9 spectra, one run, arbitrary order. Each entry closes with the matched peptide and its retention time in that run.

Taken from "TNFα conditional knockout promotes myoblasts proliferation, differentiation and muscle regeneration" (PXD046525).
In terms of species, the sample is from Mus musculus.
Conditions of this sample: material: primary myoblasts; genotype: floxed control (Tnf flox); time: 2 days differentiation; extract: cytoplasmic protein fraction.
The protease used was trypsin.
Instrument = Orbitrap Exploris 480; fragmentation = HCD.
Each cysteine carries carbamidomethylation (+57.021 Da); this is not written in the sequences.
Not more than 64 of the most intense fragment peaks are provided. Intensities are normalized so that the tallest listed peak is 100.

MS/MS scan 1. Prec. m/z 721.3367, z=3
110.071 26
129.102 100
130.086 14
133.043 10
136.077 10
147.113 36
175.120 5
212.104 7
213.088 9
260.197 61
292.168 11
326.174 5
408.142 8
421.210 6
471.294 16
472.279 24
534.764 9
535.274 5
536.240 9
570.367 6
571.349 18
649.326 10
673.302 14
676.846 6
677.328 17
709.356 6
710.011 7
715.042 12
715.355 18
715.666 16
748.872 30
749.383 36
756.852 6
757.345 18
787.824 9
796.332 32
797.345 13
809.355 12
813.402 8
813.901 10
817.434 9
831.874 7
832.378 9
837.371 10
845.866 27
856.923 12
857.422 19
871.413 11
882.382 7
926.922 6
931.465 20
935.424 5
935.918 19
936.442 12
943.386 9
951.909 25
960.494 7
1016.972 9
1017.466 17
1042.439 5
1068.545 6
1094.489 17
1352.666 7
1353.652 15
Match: KYEDICPSTHNMDVPN[Deamidated]IK [secure]
Assignments:
110.071 26 imm. H
129.102 100 y1-H2O
130.086 14 y1-NH3
133.043 10 imm. C(cam)
136.077 10 imm. Y
147.113 36 y1
175.120 5 ?
212.104 7 ?
213.088 9 int(PN[Deamidated])
260.197 61 y2
292.168 11 b2
326.174 5 int(PN[Deamidated]I)
408.142 8 int(YED)
421.210 6 b3
471.294 16 ?
472.279 24 y4
534.764 9 y9²⁺
535.274 5 ?
536.240 9 b4
570.367 6 ?
571.349 18 y5
649.326 10 b5
673.302 14 b11²⁺
676.846 6 ?
677.328 17 y12²⁺
709.356 6 ?
710.011 7 ?
715.042 12 ?
715.355 18 ?
715.666 16 prec-NH3³⁺
748.872 30 ?
749.383 36 ?
756.852 6 ?
757.345 18 y13²⁺
787.824 9 b13-NH3²⁺
796.332 32 b13²⁺
797.345 13 ?
809.355 12 b6
813.402 8 ?
813.901 10 y14²⁺
817.434 9 y7
831.874 7 ?
832.378 9 ?
837.371 10 b14-NH3²⁺
845.866 27 b14²⁺
856.923 12 ?
857.422 19 ?
871.413 11 y15²⁺
882.382 7 ?
926.922 6 y16-H2O²⁺
931.465 20 y8
935.424 5 ?
935.918 19 y16²⁺
936.442 12 ?
943.386 9 b16-NH3²⁺
951.909 25 b16²⁺
960.494 7 ?
1016.972 9 ?
1017.466 17 y17²⁺
1042.439 5 ?
1068.545 6 ?
1094.489 17 b9
1352.666 7 ?
1353.652 15 y12
Retention time: 38.9 min

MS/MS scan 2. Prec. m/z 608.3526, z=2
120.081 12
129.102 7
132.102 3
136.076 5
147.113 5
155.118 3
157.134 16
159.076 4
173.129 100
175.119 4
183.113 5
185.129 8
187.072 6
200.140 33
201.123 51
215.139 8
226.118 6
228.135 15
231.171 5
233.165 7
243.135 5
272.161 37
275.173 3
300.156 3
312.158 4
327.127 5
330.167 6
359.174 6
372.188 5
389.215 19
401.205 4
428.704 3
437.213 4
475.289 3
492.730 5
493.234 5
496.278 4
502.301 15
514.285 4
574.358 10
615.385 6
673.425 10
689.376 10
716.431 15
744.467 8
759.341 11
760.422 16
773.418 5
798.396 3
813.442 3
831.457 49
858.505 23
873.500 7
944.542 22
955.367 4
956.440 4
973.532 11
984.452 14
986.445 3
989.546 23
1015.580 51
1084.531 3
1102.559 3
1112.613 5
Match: SIAIDTIINQK [secure]
Assignments:
120.081 12 ?
129.102 7 y1-H2O
132.102 3 ?
136.076 5 ?
147.113 5 y1
155.118 3 ?
157.134 16 int(IA-CO)
159.076 4 ?
173.129 100 a2
175.119 4 ?
183.113 5 b2-H2O
185.129 8 int(IA)
187.072 6 ?
200.140 33 int(IN-CO)
201.123 51 b2
215.139 8 int(TI)
226.118 6 ?
228.135 15 int(IN)
231.171 5 ?
233.165 7 ?
243.135 5 ?
272.161 37 b3
275.173 3 y2
300.156 3 int(AID)
312.158 4 int(IDT-H2O)
327.127 5 ?
330.167 6 int(IDT)
359.174 6 ?
372.188 5 y3-NH3
389.215 19 y3
401.205 4 int(AIDT)
428.704 3 ?
437.213 4 ?
475.289 3 ?
492.730 5 ?
493.234 5 ?
496.278 4 ?
502.301 15 y4
514.285 4 ?
574.358 10 ?
615.385 6 y5
673.425 10 ?
689.376 10 ?
716.431 15 y6
744.467 8 ?
759.341 11 ?
760.422 16 ?
773.418 5 ?
798.396 3 ?
813.442 3 y7-H2O
831.457 49 y7
858.505 23 ?
873.500 7 ?
944.542 22 y8
955.367 4 ?
956.440 4 ?
973.532 11 ?
984.452 14 ?
986.445 3 ?
989.546 23 ?
1015.580 51 y9
1084.531 3 ?
1102.559 3 ?
1112.613 5 ?
Retention time: 56.6 min

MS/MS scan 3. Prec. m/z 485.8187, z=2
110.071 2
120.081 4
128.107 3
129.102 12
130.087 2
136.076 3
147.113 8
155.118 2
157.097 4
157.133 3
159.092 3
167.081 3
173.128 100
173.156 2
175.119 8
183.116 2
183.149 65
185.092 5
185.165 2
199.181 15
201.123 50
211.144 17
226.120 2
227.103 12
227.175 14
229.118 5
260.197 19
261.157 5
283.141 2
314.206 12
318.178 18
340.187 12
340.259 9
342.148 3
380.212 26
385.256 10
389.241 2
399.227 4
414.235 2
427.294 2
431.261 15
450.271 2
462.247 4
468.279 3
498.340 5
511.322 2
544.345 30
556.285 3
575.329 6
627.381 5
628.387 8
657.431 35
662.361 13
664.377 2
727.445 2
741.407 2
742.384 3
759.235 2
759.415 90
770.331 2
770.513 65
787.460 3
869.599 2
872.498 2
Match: TVIILIGNK [secure]
Assignments:
110.071 2 ?
120.081 4 ?
128.107 3 ?
129.102 12 y1-H2O
130.087 2 y1-NH3
136.076 3 ?
147.113 8 y1
155.118 2 ?
157.097 4 ?
157.133 3 ?
159.092 3 ?
167.081 3 ?
173.128 100 a2
173.156 2 ?
175.119 8 ?
183.116 2 b2-H2O
183.149 65 ?
185.092 5 ?
185.165 2 ?
199.181 15 int(II-CO)
201.123 50 b2
211.144 17 ?
226.120 2 ?
227.103 12 ?
227.175 14 int(II)
229.118 5 ?
260.197 19 ?
261.157 5 y2
283.141 2 ?
314.206 12 b3
318.178 18 y3
340.187 12 ?
340.259 9 int(IIL)
342.148 3 ?
380.212 26 ?
385.256 10 ?
389.241 2 ?
399.227 4 ?
414.235 2 y4-NH3
427.294 2 b4
431.261 15 y4
450.271 2 ?
462.247 4 ?
468.279 3 ?
498.340 5 ?
511.322 2 ?
544.345 30 y5
556.285 3 ?
575.329 6 ?
627.381 5 ?
628.387 8 ?
657.431 35 y6
662.361 13 ?
664.377 2 ?
727.445 2 ?
741.407 2 ?
742.384 3 ?
759.235 2 ?
759.415 90 ?
770.331 2 ?
770.513 65 y7
787.460 3 ?
869.599 2 ?
872.498 2 ?
Retention time: 56.1 min

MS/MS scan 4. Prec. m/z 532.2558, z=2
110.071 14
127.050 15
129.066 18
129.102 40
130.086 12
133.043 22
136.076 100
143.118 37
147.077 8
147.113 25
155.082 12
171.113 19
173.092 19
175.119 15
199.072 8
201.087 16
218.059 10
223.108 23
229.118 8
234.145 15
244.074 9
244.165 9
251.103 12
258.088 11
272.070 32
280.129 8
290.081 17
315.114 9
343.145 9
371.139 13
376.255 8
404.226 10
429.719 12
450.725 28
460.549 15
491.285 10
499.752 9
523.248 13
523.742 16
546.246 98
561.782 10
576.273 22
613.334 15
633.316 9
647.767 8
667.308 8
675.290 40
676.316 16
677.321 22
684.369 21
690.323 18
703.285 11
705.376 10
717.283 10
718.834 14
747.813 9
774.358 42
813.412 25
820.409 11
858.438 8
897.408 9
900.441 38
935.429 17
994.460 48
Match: YSEAHEISK [secure]
Assignments:
110.071 14 imm. H
127.050 15 ?
129.066 18 ?
129.102 40 y1-H2O
130.086 12 y1-NH3
133.043 22 ?
136.076 100 imm. Y
143.118 37 ?
147.077 8 ?
147.113 25 y1
155.082 12 ?
171.113 19 ?
173.092 19 ?
175.119 15 ?
199.072 8 ?
201.087 16 ?
218.059 10 ?
223.108 23 a2
229.118 8 ?
234.145 15 y2
244.074 9 ?
244.165 9 ?
251.103 12 b2
258.088 11 ?
272.070 32 ?
280.129 8 ?
290.081 17 ?
315.114 9 ?
343.145 9 ?
371.139 13 ?
376.255 8 ?
404.226 10 ?
429.719 12 ?
450.725 28 y8²⁺
460.549 15 ?
491.285 10 ?
499.752 9 ?
523.248 13 prec-H2O²⁺
523.742 16 prec-NH3²⁺
546.246 98 ?
561.782 10 ?
576.273 22 ?
613.334 15 y5
633.316 9 ?
647.767 8 ?
667.308 8 ?
675.290 40 ?
676.316 16 ?
677.321 22 ?
684.369 21 y6
690.323 18 ?
703.285 11 ?
705.376 10 ?
717.283 10 b6
718.834 14 ?
747.813 9 ?
774.358 42 ?
813.412 25 y7
820.409 11 ?
858.438 8 ?
897.408 9 ?
900.441 38 y8
935.429 17 ?
994.460 48 ?
Retention time: 8.6 min

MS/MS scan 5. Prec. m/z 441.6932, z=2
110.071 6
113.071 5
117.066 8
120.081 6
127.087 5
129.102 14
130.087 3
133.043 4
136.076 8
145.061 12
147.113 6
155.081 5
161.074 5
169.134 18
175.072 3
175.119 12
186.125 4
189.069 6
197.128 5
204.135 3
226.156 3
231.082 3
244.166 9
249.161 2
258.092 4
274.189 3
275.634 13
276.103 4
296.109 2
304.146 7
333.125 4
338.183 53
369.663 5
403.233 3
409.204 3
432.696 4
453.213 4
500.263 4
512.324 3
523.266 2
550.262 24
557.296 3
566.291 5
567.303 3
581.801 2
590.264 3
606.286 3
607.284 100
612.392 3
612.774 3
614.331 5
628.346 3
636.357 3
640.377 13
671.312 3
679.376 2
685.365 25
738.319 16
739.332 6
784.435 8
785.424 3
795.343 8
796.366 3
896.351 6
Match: SGMGPDYR [secure]
Assignments:
110.071 6 ?
113.071 5 ?
117.066 8 a2
120.081 6 ?
127.087 5 int(GP-CO)
129.102 14 ?
130.087 3 ?
133.043 4 ?
136.076 8 imm. Y
145.061 12 b2
147.113 6 ?
155.081 5 int(GP)
161.074 5 int(GM-CO)
169.134 18 ?
175.072 3 ?
175.119 12 y1
186.125 4 ?
189.069 6 int(GM)
197.128 5 ?
204.135 3 ?
226.156 3 ?
231.082 3 ?
244.166 9 ?
249.161 2 ?
258.092 4 b3-H2O
274.189 3 ?
275.634 13 y4²⁺
276.103 4 b3
296.109 2 ?
304.146 7 y5²⁺
333.125 4 b4
338.183 53 y2
369.663 5 y6²⁺
403.233 3 ?
409.204 3 ?
432.696 4 ?
453.213 4 y3
500.263 4 ?
512.324 3 ?
523.266 2 ?
550.262 24 y4
557.296 3 ?
566.291 5 ?
567.303 3 ?
581.801 2 ?
590.264 3 y5-NH3
606.286 3 ?
607.284 100 y5
612.392 3 ?
612.774 3 ?
614.331 5 ?
628.346 3 ?
636.357 3 ?
640.377 13 ?
671.312 3 ?
679.376 2 ?
685.365 25 ?
738.319 16 y6
739.332 6 ?
784.435 8 ?
785.424 3 ?
795.343 8 y7
796.366 3 ?
896.351 6 ?
Retention time: 12.3 min

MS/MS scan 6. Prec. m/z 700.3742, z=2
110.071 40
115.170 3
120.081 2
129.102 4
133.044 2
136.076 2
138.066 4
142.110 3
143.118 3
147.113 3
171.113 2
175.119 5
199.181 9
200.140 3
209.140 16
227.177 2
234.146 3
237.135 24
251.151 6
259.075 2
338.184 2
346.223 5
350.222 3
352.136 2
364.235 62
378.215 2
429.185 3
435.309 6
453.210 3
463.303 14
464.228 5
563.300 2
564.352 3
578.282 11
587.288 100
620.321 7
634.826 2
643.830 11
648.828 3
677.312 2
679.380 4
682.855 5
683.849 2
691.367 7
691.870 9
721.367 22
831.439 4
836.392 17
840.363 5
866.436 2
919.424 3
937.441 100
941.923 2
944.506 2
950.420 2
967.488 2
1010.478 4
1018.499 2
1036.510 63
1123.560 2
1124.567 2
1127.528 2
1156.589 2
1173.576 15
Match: LLHVTDTGVGMTR [secure]
Assignments:
110.071 40 imm. H
115.170 3 ?
120.081 2 ?
129.102 4 ?
133.044 2 ?
136.076 2 ?
138.066 4 ?
142.110 3 ?
143.118 3 ?
147.113 3 ?
171.113 2 ?
175.119 5 y1
199.181 9 a2
200.140 3 ?
209.140 16 int(HV-CO)
227.177 2 b2
234.146 3 ?
237.135 24 int(HV)
251.151 6 int(LH)
259.075 2 ?
338.184 2 int(HVT)
346.223 5 b3-H2O
350.222 3 int(LHV)
352.136 2 ?
364.235 62 b3
378.215 2 ?
429.185 3 ?
435.309 6 a4
453.210 3 int(HVTD)
463.303 14 b4
464.228 5 y4
563.300 2 y5
564.352 3 b5
578.282 11 y11-H2O²⁺
587.288 100 y11²⁺
620.321 7 y6
634.826 2 y12-H2O²⁺
643.830 11 y12²⁺
648.828 3 ?
677.312 2 ?
679.380 4 b6
682.855 5 ?
683.849 2 ?
691.367 7 prec-H2O²⁺
691.870 9 prec-H2O²⁺+i
721.367 22 y7
831.439 4 ?
836.392 17 y8
840.363 5 ?
866.436 2 ?
919.424 3 y9-H2O
937.441 100 y9
941.923 2 ?
944.506 2 ?
950.420 2 ?
967.488 2 ?
1010.478 4 ?
1018.499 2 y10-H2O
1036.510 63 y10
1123.560 2 ?
1124.567 2 b11
1127.528 2 ?
1156.589 2 ?
1173.576 15 y11
Retention time: 34.8 min

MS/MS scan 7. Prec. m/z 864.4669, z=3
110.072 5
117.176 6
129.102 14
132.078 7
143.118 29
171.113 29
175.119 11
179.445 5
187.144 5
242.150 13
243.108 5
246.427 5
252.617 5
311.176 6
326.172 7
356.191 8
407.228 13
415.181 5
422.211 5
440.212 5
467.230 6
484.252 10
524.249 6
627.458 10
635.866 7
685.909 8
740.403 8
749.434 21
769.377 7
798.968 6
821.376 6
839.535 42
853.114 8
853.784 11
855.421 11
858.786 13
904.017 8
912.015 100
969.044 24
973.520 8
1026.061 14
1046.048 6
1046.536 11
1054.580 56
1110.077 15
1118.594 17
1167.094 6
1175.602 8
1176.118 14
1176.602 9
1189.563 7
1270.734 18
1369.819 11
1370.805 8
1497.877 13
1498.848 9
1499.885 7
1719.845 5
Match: GLANQGNNPEVQVDTSKPDILILR [secure]
Assignments:
110.072 5 ?
117.176 6 ?
129.102 14 ?
132.078 7 ?
143.118 29 a2
171.113 29 b2
175.119 11 y1
179.445 5 ?
187.144 5 ?
242.150 13 b3
243.108 5 int(NQ)
246.427 5 ?
252.617 5 ?
311.176 6 ?
326.172 7 int(PEV)
356.191 8 b4
407.228 13 ?
415.181 5 ?
422.211 5 ?
440.212 5 int(NPEV)
467.230 6 b5-NH3
484.252 10 b5
524.249 6 b6-NH3
627.458 10 y5
635.866 7 y11²⁺
685.909 8 ?
740.403 8 ?
749.434 21 y13²⁺
769.377 7 ?
798.968 6 y14²⁺
821.376 6 ?
839.535 42 y7
853.114 8 ?
853.784 11 ?
855.421 11 ?
858.786 13 prec-NH3³⁺
904.017 8 ?
912.015 100 y16²⁺
969.044 24 y17²⁺
973.520 8 ?
1026.061 14 y18²⁺
1046.048 6 y19-NH3²⁺
1046.536 11 ?
1054.580 56 y19²⁺
1110.077 15 y20-NH3²⁺
1118.594 17 y20²⁺
1167.094 6 y21-NH3²⁺
1175.602 8 ?
1176.118 14 ?
1176.602 9 ?
1189.563 7 ?
1270.734 18 y11
1369.819 11 y12
1370.805 8 ?
1497.877 13 y13
1498.848 9 ?
1499.885 7 ?
1719.845 5 ?
Retention time: 65.7 min

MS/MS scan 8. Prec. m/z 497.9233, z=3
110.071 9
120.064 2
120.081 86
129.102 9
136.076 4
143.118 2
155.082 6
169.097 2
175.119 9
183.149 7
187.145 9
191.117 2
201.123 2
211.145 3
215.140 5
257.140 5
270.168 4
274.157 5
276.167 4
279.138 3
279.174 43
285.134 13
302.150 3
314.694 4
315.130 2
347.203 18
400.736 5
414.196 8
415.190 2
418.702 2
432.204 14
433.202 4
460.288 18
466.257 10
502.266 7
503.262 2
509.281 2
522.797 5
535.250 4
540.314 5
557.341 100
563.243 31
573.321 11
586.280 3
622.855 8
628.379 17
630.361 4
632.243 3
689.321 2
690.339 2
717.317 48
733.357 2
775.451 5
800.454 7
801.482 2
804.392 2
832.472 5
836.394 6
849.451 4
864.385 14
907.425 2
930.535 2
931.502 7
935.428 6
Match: HFFMPGFAPLTAR [secure]
Assignments:
110.071 9 imm. H
120.064 2 ?
120.081 86 imm. F
129.102 9 ?
136.076 4 ?
143.118 2 ?
155.082 6 int(PG)
169.097 2 int(AP)
175.119 9 y1
183.149 7 int(PL-CO)
187.145 9 int(LT-CO)
191.117 2 ?
201.123 2 ?
211.145 3 int(PL)
215.140 5 int(LT)
257.140 5 a2
270.168 4 y5-H2O²⁺
274.157 5 ?
276.167 4 ?
279.138 3 ?
279.174 43 y5²⁺
285.134 13 b2
302.150 3 int(PGF)
314.694 4 y6²⁺
315.130 2 ?
347.203 18 y3
400.736 5 ?
414.196 8 b3-H2O
415.190 2 ?
418.702 2 ?
432.204 14 b3
433.202 4 ?
460.288 18 y4
466.257 10 ?
502.266 7 ?
503.262 2 ?
509.281 2 ?
522.797 5 ?
535.250 4 a4
540.314 5 y5-NH3
557.341 100 y5
563.243 31 b4
573.321 11 ?
586.280 3 ?
622.855 8 ?
628.379 17 y6
630.361 4 ?
632.243 3 ?
689.321 2 a6
690.339 2 ?
717.317 48 b6
733.357 2 ?
775.451 5 y7
800.454 7 ?
801.482 2 ?
804.392 2 ?
832.472 5 y8
836.394 6 a7
849.451 4 ?
864.385 14 b7
907.425 2 a8
930.535 2 ?
931.502 7 ?
935.428 6 b8
Retention time: 75.8 min

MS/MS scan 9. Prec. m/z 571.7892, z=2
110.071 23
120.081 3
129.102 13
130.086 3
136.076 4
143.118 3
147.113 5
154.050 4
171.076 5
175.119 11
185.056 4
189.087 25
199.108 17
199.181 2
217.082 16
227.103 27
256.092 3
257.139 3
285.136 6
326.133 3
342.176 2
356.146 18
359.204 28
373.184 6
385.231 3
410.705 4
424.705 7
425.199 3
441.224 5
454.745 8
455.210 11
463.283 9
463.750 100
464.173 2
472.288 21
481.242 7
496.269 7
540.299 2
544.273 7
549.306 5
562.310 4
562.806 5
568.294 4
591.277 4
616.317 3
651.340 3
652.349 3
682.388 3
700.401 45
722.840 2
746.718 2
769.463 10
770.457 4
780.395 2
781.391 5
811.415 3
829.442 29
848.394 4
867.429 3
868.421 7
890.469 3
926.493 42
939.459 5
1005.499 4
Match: SEPEEVIPSR [secure]
Assignments:
110.071 23 ?
120.081 3 ?
129.102 13 ?
130.086 3 ?
136.076 4 ?
143.118 3 ?
147.113 5 ?
154.050 4 ?
171.076 5 ?
175.119 11 y1
185.056 4 ?
189.087 25 a2
199.108 17 int(EP-CO)
199.181 2 ?
217.082 16 b2
227.103 27 int(EP)
256.092 3 ?
257.139 3 ?
285.136 6 ?
326.133 3 ?
342.176 2 y3-NH3
356.146 18 int(EPE)
359.204 28 y3
373.184 6 ?
385.231 3 ?
410.705 4 ?
424.705 7 ?
425.199 3 ?
441.224 5 ?
454.745 8 y8-H2O²⁺
455.210 11 ?
463.283 9 ?
463.750 100 y8²⁺
464.173 2 ?
472.288 21 y4
481.242 7 ?
496.269 7 ?
540.299 2 ?
544.273 7 ?
549.306 5 ?
562.310 4 ?
562.806 5 ?
568.294 4 int(PEEVI)
591.277 4 ?
616.317 3 ?
651.340 3 ?
652.349 3 ?
682.388 3 y6-H2O
700.401 45 y6
722.840 2 ?
746.718 2 ?
769.463 10 ?
770.457 4 ?
780.395 2 ?
781.391 5 ?
811.415 3 ?
829.442 29 y7
848.394 4 ?
867.429 3 ?
868.421 7 ?
890.469 3 ?
926.493 42 y8
939.459 5 ?
1005.499 4 ?
Retention time: 24.3 min